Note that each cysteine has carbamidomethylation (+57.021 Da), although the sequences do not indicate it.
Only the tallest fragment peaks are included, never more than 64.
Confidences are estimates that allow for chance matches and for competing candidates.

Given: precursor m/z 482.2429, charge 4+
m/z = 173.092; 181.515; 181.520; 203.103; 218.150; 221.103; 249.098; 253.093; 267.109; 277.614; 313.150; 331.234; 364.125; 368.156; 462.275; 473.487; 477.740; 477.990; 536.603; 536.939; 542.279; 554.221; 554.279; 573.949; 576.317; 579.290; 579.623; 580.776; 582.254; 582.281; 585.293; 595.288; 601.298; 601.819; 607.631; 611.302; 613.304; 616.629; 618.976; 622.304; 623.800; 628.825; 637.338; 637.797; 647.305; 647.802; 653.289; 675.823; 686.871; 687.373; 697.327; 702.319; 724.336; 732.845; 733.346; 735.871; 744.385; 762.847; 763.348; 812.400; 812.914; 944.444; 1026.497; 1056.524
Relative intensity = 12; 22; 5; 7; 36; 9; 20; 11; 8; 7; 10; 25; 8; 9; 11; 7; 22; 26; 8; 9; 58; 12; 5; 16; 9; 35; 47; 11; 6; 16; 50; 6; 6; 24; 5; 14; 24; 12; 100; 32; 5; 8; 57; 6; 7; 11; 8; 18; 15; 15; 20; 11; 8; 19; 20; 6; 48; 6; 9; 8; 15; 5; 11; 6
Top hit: ATEHDVANRLNENMLAK
Confidence in the match: 99%
Mods: none | Elemental formula: C79H132N26O28S | Calculated monoisotopic mass: 1924.9425 Da | Mass error: -0.0 ppm | Explained intensity: 63% | From protein: Tektin (CHLREDRAFT_24358, A8J8F6) | Organism: Chlamydomonas reinhardtii | Precursor neutral mass: 1924.942 Da | Order not fixed by the main ion series: N8-L10, A16-K17
Fragment assignments: 173.09 is b2; 218.15 is y2; 249.10 is EH-18 internal; 253.09 is HD internal; 267.11 is EH internal; 277.61 is b5^2; 331.23 is y3; 368.16 is TEH internal; 462.28 is y4; 477.74 is p-18^4; 477.99 is p-17^4; 542.28 is y14^3; 554.22 is b5; 554.28 is b10^2; 576.32 is y5; 585.29 is y15^3; 601.82 is y10^2; 611.30 is b11^2; 618.98 is y16^3; 628.83 is y11-17^2; 637.34 is y11^2; 653.29 is b6; 675.82 is b12^2; 686.87 is y12^2; 687.37 is y12^2 iso1; 732.85 is b13^2; 733.35 is b13^2 iso1; 735.87 is y13-17^2; 744.39 is y13^2; 812.91 is y14^2

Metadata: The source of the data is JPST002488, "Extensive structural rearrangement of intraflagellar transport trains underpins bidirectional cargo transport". The biological source of the sample is Chlamydomonas reinhardtii. Protease used: trypsin. The instrument used was Orbitrap Eclipse.